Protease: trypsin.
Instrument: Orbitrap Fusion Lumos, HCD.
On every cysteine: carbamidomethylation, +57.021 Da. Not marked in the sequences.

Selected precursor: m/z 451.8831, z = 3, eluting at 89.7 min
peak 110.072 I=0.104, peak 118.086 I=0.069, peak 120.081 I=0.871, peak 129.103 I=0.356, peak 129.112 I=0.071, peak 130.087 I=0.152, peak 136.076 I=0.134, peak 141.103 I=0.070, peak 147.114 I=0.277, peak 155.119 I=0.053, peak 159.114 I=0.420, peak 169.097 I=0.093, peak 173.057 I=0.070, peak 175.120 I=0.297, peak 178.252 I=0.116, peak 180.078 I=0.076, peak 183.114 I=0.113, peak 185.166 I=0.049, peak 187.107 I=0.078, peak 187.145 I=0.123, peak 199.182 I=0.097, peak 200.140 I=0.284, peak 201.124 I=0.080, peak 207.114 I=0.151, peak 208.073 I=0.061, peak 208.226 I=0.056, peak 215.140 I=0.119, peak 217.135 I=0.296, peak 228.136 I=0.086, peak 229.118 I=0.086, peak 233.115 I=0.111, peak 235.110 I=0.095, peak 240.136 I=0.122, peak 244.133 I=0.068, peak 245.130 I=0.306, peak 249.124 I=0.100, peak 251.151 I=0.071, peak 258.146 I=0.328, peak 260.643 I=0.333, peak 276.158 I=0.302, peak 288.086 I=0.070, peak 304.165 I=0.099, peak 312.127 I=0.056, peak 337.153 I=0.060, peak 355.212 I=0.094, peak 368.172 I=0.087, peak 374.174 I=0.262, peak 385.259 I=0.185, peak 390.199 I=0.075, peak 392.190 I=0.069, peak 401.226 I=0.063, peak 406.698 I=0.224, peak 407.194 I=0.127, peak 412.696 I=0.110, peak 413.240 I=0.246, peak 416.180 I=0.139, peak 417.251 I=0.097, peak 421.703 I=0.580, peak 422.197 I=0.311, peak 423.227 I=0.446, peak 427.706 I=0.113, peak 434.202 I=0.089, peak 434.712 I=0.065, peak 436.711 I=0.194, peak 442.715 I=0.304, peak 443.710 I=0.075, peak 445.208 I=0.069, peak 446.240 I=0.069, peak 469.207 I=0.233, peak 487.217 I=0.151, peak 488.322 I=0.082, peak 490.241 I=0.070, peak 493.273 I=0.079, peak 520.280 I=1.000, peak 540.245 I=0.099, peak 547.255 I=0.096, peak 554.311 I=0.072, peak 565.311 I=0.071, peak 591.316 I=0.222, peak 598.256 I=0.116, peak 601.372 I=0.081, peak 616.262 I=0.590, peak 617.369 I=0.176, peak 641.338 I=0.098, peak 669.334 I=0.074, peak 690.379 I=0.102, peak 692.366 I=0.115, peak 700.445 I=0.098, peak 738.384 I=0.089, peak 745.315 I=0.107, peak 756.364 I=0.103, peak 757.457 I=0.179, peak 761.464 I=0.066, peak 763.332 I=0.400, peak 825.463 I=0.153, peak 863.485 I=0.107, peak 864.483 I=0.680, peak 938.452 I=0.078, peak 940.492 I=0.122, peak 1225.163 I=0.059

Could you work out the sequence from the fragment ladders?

The precursor is at m/z 451.8831, its charge is 3+, and its neutral mass is 1352.627 Da.

Starting from water plus a proton (19.018), the y series reads from the C-terminus:
y1 147.114: +128.096 = K
y2 276.158: +129.044 = E
y3 423.227: +147.069 = F
y4 520.280: +97.053 = P
y5 591.316: +71.036 = A
y6 738.384: +147.068 = F
Step from the final y ion to the whole peptide (MH+): 615.25 = a gap of unknown composition

b ions: N-terminus first, starting mass one proton (1.007):
b2 173.057: +172.050 = a gap, perhaps D + G
b3 288.086: +115.029 = D
b4 416.180: +128.094 = K
b5 487.217: +71.037 = A
b6 616.262: +129.045 = E
b7 763.332: +147.070 = F

These steps get as far as (172.050 Da)DKAEFAPFEK, leaving the gaps open.

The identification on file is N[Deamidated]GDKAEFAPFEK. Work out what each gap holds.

N[Deamidated]G weighs 172.048, for the gap of 172.050.
Its calculated mass is 1352.625 Da, and the precursor gives 1352.627.

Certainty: 99%
Labelled peaks: Imm-F (120.081), y1-H2O (129.103), y1-NH3 (130.087), y1 (147.114), b2 (173.057), b5-H2O++ (235.110), y2-H2O (258.146), y4++ (260.643), y2 (276.158), b3 (288.086), PFE internal (374.174), b4 (416.180), y3 (423.227), EFAP internal (445.208), b5-H2O (469.207), b5 (487.217), y4 (520.280), y5 (591.316), b6-H2O (598.256), b6 (616.262), y6 (738.384), b7-H2O (745.315), b7 (763.332)